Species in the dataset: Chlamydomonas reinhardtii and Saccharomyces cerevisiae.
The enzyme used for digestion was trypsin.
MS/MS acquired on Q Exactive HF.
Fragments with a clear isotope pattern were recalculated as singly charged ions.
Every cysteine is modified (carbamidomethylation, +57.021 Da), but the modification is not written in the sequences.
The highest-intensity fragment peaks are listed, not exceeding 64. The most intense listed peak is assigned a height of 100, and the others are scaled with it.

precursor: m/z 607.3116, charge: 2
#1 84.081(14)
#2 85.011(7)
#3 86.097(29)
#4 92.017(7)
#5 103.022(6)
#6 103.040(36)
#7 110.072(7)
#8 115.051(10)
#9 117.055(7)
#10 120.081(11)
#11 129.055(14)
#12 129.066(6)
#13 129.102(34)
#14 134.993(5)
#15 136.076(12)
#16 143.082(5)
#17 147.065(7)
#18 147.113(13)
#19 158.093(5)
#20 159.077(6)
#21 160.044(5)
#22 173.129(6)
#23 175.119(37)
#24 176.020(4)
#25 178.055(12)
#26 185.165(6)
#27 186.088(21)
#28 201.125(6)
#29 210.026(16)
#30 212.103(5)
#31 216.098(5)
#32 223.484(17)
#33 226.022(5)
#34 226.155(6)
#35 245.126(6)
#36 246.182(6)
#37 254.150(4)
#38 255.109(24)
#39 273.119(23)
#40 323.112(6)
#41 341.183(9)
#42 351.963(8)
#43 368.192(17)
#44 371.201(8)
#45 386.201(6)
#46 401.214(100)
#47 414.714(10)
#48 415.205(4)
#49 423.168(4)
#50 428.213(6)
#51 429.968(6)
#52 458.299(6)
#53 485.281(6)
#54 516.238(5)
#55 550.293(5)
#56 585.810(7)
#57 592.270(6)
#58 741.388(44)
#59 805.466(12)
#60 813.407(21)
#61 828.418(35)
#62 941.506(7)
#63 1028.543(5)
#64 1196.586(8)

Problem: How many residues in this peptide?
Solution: 11 residues long.

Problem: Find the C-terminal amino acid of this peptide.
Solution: That is arginine (R).

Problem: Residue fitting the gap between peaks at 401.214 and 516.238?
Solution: Gap: 115.024 | Match: aspartate (D) | Residue mass: 115.027

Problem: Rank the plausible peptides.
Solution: [+43.0058]-AASLSPKDPER (confidence 0.85); or other (confidence 0.15)

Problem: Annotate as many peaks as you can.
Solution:
* 175.119 = y1
* 401.214 = y3
* 516.238 = y4
* 741.388 = y6
* 371.201 = y6^2
* 828.418 = y7
* 414.714 = y7^2
* 941.506 = y8
* 1028.543 = y9
* 550.293 = y10^2
* 115.051 = b1
* 186.088 = b2
* 273.119 = b3
* 386.201 = b4
* 813.407 = b8
* 255.109 = b3-H2O
* 368.192 = b4-H2O
* 341.183 = b7-NH3^2
* 158.093 = a2
* 245.126 = a3
* 159.077 = int AS
* 173.129 = int SL-CO
* 201.125 = int SL
* 226.155 = int PK
* 428.213 = int SPKD
* 84.081 = immonium K-NH3
* 86.097 = immonium L/I